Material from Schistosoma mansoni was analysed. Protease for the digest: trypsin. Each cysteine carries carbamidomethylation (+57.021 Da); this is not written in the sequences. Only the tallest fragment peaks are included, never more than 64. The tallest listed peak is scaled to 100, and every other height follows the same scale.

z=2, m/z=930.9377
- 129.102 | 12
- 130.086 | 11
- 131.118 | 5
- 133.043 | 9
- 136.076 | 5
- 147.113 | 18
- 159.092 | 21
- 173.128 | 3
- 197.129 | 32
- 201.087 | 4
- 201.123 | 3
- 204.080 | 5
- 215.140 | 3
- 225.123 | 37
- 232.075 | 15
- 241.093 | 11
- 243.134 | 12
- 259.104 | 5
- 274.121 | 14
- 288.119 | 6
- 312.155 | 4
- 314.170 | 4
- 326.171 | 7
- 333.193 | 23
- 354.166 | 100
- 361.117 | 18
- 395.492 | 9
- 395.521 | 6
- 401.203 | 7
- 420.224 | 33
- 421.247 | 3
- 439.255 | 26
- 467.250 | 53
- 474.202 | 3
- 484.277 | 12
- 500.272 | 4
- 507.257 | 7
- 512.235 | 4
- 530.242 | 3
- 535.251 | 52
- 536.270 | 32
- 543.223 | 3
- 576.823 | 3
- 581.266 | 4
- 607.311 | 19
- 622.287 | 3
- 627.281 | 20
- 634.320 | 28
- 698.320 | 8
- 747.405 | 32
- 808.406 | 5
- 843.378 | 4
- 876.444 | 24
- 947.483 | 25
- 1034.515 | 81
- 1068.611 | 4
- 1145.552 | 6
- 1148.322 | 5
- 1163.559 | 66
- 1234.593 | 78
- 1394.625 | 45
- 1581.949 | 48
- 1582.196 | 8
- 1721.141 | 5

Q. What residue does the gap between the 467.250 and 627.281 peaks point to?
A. It works out to 160.031, which fits cysteine (C) with carbamidomethylation (residue mass 160.031).

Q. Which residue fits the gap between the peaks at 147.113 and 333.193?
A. The separation is 186.080, consistent with tryptophan (W) at residue mass 186.079.

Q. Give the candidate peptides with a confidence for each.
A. [Gln->pyro-Glu]-QLELCAESAELVDSWK (confidence 99%)

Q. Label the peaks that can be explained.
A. y(1) = 147.113; y(2) = 333.193; y(3) = 420.224; y(4) = 535.251; y(5) = 634.320; y(6) = 747.405; y(7) = 876.444; y(8) = 947.483; y(9) = 1034.515; y(10) = 1163.559; y(11) = 1234.593; y(12) = 1394.625; b(2) = 225.123; b(3) = 354.166; b(4) = 467.250; b(5) = 627.281; b(6) = 698.320; y(1)-H2O = 129.102; y(1)-NH3 = 130.086; y(10)-H2O = 1145.552; a(2) = 197.129; a(3) = 326.171; a(4) = 439.255; int. AE = 201.087; int. CA-CO = 204.080; int. LE-CO = 215.140; int. CA = 232.075; int. LE = 243.134; int. LC = 274.121; int. AES = 288.119; int. AEL = 314.170; int. CAE = 361.117; int. SAEL = 401.203; int. ELCA = 474.202; C(cam) immonium = 133.043; W immonium = 159.092

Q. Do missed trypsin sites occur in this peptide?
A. No missed cleavages.

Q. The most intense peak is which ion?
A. The ion b(3) accounts for m/z 354.166: the first 3 residues (QLE), charge 1+.